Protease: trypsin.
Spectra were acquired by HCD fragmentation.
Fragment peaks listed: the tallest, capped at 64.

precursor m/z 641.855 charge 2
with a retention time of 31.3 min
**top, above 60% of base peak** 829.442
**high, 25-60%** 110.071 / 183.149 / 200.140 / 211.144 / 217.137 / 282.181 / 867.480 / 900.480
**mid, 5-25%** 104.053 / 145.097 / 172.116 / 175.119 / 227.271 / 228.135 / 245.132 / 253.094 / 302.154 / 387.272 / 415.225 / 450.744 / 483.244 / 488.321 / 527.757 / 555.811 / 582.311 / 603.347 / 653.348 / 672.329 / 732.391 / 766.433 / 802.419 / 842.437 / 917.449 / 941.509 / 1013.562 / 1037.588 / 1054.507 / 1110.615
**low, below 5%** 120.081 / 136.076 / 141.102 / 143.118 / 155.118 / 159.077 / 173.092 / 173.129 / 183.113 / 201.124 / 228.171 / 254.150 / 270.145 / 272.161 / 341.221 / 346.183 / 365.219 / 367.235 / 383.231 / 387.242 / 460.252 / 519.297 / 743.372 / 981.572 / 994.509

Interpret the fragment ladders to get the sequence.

Taking the precursor at m/z 641.855 with its charge of 2+, we get a neutral mass of 1281.695 Da.

Starting from water plus a proton (19.018), the y series reads from the C-terminus:
y1 175.119: +156.101 = R
y3 387.272: +212.153 = a gap that could be L/I + V
y4 488.321: +101.049 = T
y5 603.347: +115.026 = D
y6 732.391: +129.044 = E
y7 829.442: +97.051 = P
y8 900.480: +71.038 = A
y9 1013.562: +113.082 = L/I
y10 1110.615: +97.053 = P
How far from the last y ion to MH+? 172.09 = a gap that could be A + T

b-ion ladder, read starting at the N-terminus, from a single proton (1.007):
b2 173.092: +172.085 = a gap that could be A + T
b3 270.145: +97.053 = P
b4 383.231: +113.086 = L/I

The steps fix (172.085 Da)PLAPEDT(212.153 Da)R, where a mass stands for residues that they leave open. L is written for L/I.

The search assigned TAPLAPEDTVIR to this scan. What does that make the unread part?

TA accounts for the 172.085 gap (calc. 172.085).
VI accounts for the 212.153 gap (calc. 212.152).
Its calculated mass is 1281.693 Da, and the precursor gives 1281.695.

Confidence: 99%
Peak identities: {"175.119": "y1", "387.272": "y3", "488.321": "y4", "603.347": "y5", "732.391": "y6", "829.442": "y7", "415.225": "y7^2", "900.480": "y8", "450.744": "y8^2", "1013.562": "y9", "1110.615": "y10", "555.811": "y10^2", "173.092": "b2", "270.145": "b3", "383.231": "b4", "365.219": "b4-H2O", "145.097": "a2", "282.181": "int APL"}